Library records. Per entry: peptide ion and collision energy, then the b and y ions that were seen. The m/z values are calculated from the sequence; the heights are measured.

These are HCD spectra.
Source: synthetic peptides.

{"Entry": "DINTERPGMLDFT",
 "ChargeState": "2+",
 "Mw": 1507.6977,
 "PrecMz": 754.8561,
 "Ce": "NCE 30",
 "peakList": [[120.07, 168, "y1"], [229.12, 517, "b2"], [267.13, 580, "y2"], [343.16, 185, "b3"], [382.16, 42, "y3"], [442.22, 15, "b8++"], [444.21, 91, "b4"], [495.24, 32, "y4"], [507.74, 141, "b9++"], [564.28, 30, "b10++"], [573.25, 25, "b5"], [621.79, 23, "b11++"], [640.80, 7, "y11++"], [695.33, 45, "b12++"], [729.35, 526, "b6"], [780.36, 222, "y7"], [826.41, 9, "b7"], [883.43, 63, "b8"], [936.46, 198, "y8"], [1014.47, 602, "b9"], [1065.50, 186, "y9"], [1127.55, 270, "b10"], [1166.55, 221, "y10"], [1242.58, 999, "b11"], [1280.59, 350, "y11"], [1389.65, 47, "b12"]]}

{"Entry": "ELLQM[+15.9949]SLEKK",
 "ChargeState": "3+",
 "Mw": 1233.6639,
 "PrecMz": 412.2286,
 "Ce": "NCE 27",
 "peakList": [[138.11, 6, "y2++"], [147.11, 140, "y1"], [202.63, 3, "y3++"], [243.13, 52, "b2"], [259.17, 13, "y4++"], [275.21, 229, "y2"], [302.69, 54, "y5++"], [376.20, 312, "y6++"], [404.25, 78, "y3"], [440.23, 514, "y7++"], [496.78, 999, "y8++"], [517.33, 49, "y4"], [553.32, 59, "y9++"], [604.37, 163, "y5"], [718.34, 24, "b6"], [751.40, 209, "y6"], [879.46, 39, "y7"]]}

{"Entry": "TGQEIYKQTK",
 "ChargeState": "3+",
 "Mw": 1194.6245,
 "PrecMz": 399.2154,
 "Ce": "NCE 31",
 "peakList": [[147.11, 334, "y1"], [159.08, 242, "b2"], [248.16, 98, "y2"], [334.19, 53, "y5++"], [376.22, 226, "y3"], [455.26, 72, "y7++"], [504.31, 300, "y4"], [519.28, 68, "y8++"], [547.80, 999, "y9++"], [667.38, 744, "y5"], [780.46, 345, "y6"], [909.50, 441, "y7"]]}

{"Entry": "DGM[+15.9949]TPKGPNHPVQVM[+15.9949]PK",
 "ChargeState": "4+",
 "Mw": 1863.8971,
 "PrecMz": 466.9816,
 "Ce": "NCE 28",
 "peakList": [[147.11, 631, "y1"], [173.06, 183, "b2"], [244.17, 359, "y2"], [320.09, 119, "b3"], [407.21, 95, "y11+++"], [407.73, 999, "y7++"], [449.91, 179, "y12+++"], [457.71, 294, "b9++"], [482.26, 486, "y13+++"], [490.27, 246, "y4"], [515.95, 628, "y14+++"], [564.96, 264, "y15+++"], [583.96, 681, "y16+++"], [610.32, 474, "y11++"], [618.33, 641, "y5"], [717.40, 115, "y6"], [722.89, 190, "y13++"], [814.45, 370, "y7"]]}

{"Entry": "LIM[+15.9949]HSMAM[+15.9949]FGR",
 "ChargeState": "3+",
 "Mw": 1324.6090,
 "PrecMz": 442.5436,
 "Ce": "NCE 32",
 "peakList": [[175.12, 746, "y1"], [227.18, 231, "b2"], [232.14, 394, "y2"], [299.65, 204, "b5++"], [379.21, 999, "y3"], [476.71, 366, "y8++"], [526.24, 235, "y4"], [550.23, 366, "y9++"], [597.28, 540, "y5"], [606.77, 204, "y10++"], [728.32, 359, "y6"], [800.38, 246, "b7"], [815.35, 643, "y7"], [952.41, 293, "y8"]]}

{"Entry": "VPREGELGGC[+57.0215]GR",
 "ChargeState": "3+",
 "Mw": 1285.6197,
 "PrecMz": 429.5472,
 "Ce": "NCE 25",
 "peakList": [[175.12, 8, "y1"], [196.59, 21, "y3++"], [197.13, 7, "b2"], [225.10, 34, "y4++"], [232.14, 35, "y2"], [253.61, 70, "y5++"], [310.15, 61, "y6++"], [334.67, 73, "b6++"], [391.21, 16, "b7++"], [392.17, 57, "y3"], [403.18, 3, "y8++"], [419.72, 5, "b8++"], [449.19, 139, "y4"], [506.21, 588, "y5"], [539.29, 14, "b5"], [545.76, 65, "y10++"], [594.28, 999, "y11++"], [619.30, 77, "y6"], [668.34, 347, "b6"], [781.42, 59, "b7"], [838.44, 12, "b8"], [895.46, 5, "b9"]]}

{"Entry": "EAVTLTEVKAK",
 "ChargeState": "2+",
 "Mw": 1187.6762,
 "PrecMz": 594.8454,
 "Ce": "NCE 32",
 "peakList": [[147.11, 248, "y1"], [201.09, 773, "b2"], [218.15, 130, "y2"], [300.16, 171, "b3"], [346.24, 229, "y3"], [401.20, 133, "b4"], [445.27, 125, "y8++"], [445.31, 114, "y4"], [494.81, 88, "y9++"], [574.36, 240, "y5"], [675.40, 923, "y6"], [788.49, 657, "y7"], [889.54, 999, "y8"], [988.60, 256, "y9"]]}